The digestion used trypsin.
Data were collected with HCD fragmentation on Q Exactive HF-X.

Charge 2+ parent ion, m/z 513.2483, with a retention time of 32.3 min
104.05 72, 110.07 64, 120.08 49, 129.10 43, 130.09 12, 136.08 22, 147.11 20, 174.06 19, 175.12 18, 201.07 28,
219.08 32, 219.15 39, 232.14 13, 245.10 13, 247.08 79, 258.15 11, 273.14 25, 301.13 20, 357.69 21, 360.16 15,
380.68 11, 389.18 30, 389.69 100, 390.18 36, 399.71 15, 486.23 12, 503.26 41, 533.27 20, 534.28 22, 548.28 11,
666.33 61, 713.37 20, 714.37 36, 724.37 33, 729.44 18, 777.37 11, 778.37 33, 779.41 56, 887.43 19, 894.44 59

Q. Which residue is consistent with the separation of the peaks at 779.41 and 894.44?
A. The residue matching the gap of 115.03 is aspartate (D), residue mass 115.03.

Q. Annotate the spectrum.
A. 147.11 = y1, 503.26 = y4, 666.33 = y5, 779.41 = y6, 894.44 = y7, 247.08 = b2, 360.16 = b3, 129.10 = y1-H2O, 130.09 = y1-NH3, 258.15 = y2-NH3, 486.23 = y4-NH3, 219.08 = a2, 104.05 = immonium M, 136.08 = immonium Y

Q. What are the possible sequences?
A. MDLYNNQK [high, 99%]

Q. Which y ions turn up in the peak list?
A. y1, y4, y5, y6 and y7.

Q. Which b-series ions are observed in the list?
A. b2 and b3.